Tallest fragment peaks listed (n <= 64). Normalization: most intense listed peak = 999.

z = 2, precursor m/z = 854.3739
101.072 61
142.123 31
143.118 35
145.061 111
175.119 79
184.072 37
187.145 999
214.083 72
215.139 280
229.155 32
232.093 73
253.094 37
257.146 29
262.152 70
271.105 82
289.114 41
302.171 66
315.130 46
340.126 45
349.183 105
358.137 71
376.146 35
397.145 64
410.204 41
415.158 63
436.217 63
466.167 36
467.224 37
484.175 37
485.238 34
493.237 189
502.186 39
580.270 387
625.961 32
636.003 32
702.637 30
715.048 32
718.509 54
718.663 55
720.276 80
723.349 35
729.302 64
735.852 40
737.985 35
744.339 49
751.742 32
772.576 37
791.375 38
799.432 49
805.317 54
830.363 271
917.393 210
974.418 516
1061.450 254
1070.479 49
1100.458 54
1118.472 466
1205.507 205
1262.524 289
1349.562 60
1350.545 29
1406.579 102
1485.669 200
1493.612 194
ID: TLSGSGSGSGSSYSGSSSR
Conf.: almost certain, 99%
Modified residues: none
Chemical formula: C65H106N22O32
Precursor error: -0.6 ppm
Backbone bonds with an ion: 16 of 18
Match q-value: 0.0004
Species: Homo sapiens
Residues whose order the peaks leave open: T1-L2, S12-Y13
Assigned peaks: y1 = 175.119, y2 = 262.152, y3 = 349.183, y4 = 436.217, y5 = 493.237, y6 = 580.270, y8 = 830.363, y9 = 917.393, y10 = 974.418, y11 = 1061.450, y12 = 1118.472, y13 = 1205.507, y14 = 1262.524, y15 = 1349.562, y16 = 1406.579, y17 = 1493.612, b2 = 215.139, b3 = 302.171, y12-H2O = 1100.458, b6-H2O = 485.238, a2 = 187.145, int(SG) = 145.061, int(SGS-H2O) = 214.083, int(SGS) = 232.093, int(SGSG) = 289.114

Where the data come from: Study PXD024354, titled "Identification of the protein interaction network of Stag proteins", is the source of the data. Sample origin: Homo sapiens. Conditions of this sample: strain: HCT116 RAD21-mAID-mClover OsTIR1; material: chromatin-bound protein immunoprecipitate. The proteins were cleaved with trypsin. The peptides were measured on Q Exactive. Charge deconvolution was applied to those fragments whose charge was readable.